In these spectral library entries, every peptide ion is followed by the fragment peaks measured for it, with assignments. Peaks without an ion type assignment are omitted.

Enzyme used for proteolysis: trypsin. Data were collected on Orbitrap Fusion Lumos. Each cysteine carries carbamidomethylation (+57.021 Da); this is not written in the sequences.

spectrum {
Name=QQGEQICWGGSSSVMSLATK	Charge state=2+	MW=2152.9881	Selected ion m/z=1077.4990
Peak m/z, INTENSITY, label
101.071, 194, a1
129.102, 159, y1-H2O
147.113, 214, y1
187.071, 703, int. GE
239.114, 246, b2-H2O
240.097, 646, b2-NH3
248.160, 440, y2
257.124, 232, b2
297.118, 700, b3-NH3
314.147, 153, b3
315.129, 723, int. QGE
319.197, 533, y3
425.177, 360, b4-H2O
426.161, 967, b4-NH3
432.280, 289, y4
443.188, 428, b4
519.312, 651, y5
553.235, 321, b5-H2O
554.221, 747, b5-NH3
571.242, 166, b5
650.358, 675, y6
666.318, 203, b6-H2O
667.306, 484, b6-NH3
836.454, 185, y8
1067.534, 334, y11
1124.559, 999, y12
1310.639, 580, y13
1470.668, 550, y14
1583.747, 149, y15
}
P(correct): 99%

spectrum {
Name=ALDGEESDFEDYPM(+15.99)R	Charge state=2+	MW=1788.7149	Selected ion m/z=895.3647
Peak m/z, INTENSITY, label
102.055, 101, E immonium
120.080, 121, F immonium
157.133, 839, a2
175.118, 183, y1
185.128, 360, b2
284.087, 93, int. DGE-H2O
300.155, 139, b3
302.097, 310, int. DGE
355.209, 493, y3-CH4SO
357.176, 84, b4
402.182, 118, y3-NH3
419.206, 586, y3
431.142, 85, int. DGEE
518.270, 999, y4-CH4SO
582.270, 474, y4
633.299, 249, y5-CH4SO
697.295, 169, y5
762.337, 276, y6-CH4SO
826.336, 165, y6
909.407, 590, y7-CH4SO
973.405, 284, y7
1024.431, 361, y8-CH4SO
1088.433, 158, y8
1111.468, 917, y9-CH4SO
1175.471, 321, y9
1240.507, 654, y10-CH4SO
1304.506, 194, y10
1426.571, 232, y12-CH4SO
1541.596, 227, y13-CH4SO
}
P(correct): 99%

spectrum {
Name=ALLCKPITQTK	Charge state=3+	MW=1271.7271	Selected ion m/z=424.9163
Peak m/z, INTENSITY, label
129.102, 404, y1-H2O
133.043, 60, C(cam) immonium
147.112, 54, y1
157.133, 633, a2
185.128, 146, b2
248.160, 77, y2
477.266, 221, y4
590.351, 48, y5
669.391, 136, y6-H2O
687.402, 999, y6
797.487, 52, y7-H2O
815.496, 303, y7
975.529, 230, y8
1088.612, 121, y9
}
P(correct): 99%

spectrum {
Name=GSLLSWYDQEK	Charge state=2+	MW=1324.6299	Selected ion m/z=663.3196
Peak m/z, INTENSITY, label
101.071, 177, Q immonium
240.134, 696, b3-H2O
258.144, 257, b3
387.188, 151, y3-NH3
404.214, 144, y3
519.238, 258, y4
682.301, 408, y5
868.381, 346, y6
955.415, 999, y7
1068.504, 293, y8
}
P(correct): 99%

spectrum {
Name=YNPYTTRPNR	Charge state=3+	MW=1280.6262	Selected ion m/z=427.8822
Peak m/z, INTENSITY, label
136.075, 472, Y immonium
175.119, 85, y1
233.128, 102, int. PY-CO
261.087, 77, b2-NH3
261.123, 43, int. PY
278.114, 54, b2
386.214, 75, y3
626.335, 46, y5-NH3
727.384, 128, y6-NH3
744.409, 148, y6
890.449, 140, y7-NH3
907.472, 259, y7
987.501, 137, y8-NH3
1004.525, 999, y8
1118.568, 131, y9
}
P(correct): 99%